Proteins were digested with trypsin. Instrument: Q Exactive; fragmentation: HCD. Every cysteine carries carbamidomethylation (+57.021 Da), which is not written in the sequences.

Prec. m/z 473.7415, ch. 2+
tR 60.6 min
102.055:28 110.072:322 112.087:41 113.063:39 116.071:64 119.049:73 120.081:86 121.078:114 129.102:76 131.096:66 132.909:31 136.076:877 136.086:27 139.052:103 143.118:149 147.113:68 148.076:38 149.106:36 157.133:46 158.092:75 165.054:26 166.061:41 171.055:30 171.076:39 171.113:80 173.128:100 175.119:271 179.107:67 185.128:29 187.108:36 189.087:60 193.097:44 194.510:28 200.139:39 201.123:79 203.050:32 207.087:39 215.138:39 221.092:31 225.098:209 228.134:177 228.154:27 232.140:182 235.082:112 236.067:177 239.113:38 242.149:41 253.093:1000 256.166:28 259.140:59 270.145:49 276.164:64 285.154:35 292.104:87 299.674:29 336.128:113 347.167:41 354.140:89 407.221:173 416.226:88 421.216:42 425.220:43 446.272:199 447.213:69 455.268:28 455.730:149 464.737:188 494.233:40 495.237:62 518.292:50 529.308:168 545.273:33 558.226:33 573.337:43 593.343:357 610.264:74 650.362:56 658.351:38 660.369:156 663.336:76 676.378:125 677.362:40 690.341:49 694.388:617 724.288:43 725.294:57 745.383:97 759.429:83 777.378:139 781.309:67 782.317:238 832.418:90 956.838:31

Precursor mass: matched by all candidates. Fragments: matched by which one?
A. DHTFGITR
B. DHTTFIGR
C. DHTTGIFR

(A)
b and y ions with a match: 9 for A, 7 for B and 6 for C.

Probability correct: 0.99
Peaks accounted for:
175.119: y1
276.164: y2
446.272: y4
593.343: y5
694.388: y6
416.226: y7^2+
253.093: b2
354.140: b3
558.226: b5
158.092: y1-NH3
259.140: y2-NH3
676.378: y6-H2O
677.362: y6-NH3
407.221: y7-H2O^2+
235.082: b2-H2O
336.128: b3-H2O
225.098: a2
464.737: precursor-H2O^2+
143.118: GI-CO internal
171.113: GI internal
215.138: IT internal
239.113: HT internal
110.072: imm H
112.087: imm R-NH3
120.081: imm F